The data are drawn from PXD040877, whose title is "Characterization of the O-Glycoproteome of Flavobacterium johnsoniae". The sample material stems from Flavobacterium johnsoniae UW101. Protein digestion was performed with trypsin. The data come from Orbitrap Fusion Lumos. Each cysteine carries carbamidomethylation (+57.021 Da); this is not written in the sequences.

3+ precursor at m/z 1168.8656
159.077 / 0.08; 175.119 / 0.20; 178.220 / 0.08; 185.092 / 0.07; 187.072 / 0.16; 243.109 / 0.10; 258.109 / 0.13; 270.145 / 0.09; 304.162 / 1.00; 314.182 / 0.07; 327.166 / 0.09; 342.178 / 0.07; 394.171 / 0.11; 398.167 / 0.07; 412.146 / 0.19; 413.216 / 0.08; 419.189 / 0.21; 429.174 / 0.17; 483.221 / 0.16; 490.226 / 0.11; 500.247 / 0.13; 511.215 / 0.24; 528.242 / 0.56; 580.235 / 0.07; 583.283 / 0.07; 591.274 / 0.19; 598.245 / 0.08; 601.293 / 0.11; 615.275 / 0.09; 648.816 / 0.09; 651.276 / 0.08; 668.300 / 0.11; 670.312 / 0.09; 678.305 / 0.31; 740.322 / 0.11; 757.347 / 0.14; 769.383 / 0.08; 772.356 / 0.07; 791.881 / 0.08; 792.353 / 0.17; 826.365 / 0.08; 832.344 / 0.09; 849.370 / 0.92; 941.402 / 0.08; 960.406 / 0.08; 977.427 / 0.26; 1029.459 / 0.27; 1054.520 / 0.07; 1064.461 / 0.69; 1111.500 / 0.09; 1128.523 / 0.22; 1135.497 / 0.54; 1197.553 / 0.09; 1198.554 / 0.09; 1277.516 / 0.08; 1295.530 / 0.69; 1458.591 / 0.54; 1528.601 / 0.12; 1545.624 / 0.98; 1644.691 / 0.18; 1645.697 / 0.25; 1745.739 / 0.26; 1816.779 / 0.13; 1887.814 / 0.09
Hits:
* DAAGNVSAASNAVSVTTTAATVSYCASQGNSTADER - 0.99
Mods: only the fixed ones; Formula: C139H226N44O60S; Error: +1.2 ppm; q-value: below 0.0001; Source protein: Peptidase family M4, thermolysin (Fjoh_0886, A5FLJ5); Protein positions: 669-704; Organism: Flavobacterium johnsoniae; Neutral mass: 3503.575 Da; Residues the ladder does not order: D1-A2, G4-N5, S10-A12, S14-T18
Fragment ions: 175.12: y1, 304.16: y2, 419.19: y3, 490.23: y4, 591.27: y5, 678.31: y6, 792.35: y7, 849.37: y8, 977.43: y9, 1064.46: y10, 1135.50: y11, 1295.53: y12, 1458.59: y13, 1545.62: y14, 1644.69: y15, 1745.74: y16, 1816.78: y17, 1887.81: y18, 187.07: b2, 258.11: b3, 429.17: b5, 528.24: b6, 615.28: b7, 757.35: b9, 1029.46: b12, 1128.52: b13, 832.34: y8-17, 960.41: y9-17, 1277.52: y12-18, 1528.60: y14-17, 412.15: b5-17, 511.22: b6-17, 598.25: b7-17, 668.30: b8-18, 740.32: b9-17, 826.37: b10-18, 941.40: b11-17, 1111.50: b13-17, 1197.55: b14-18, 159.08: a2, 500.25: a6, 243.11: internal-AGN, 342.18: internal-AGNV, 1198.55: b14-18 M+1, 1645.70: y15 M+1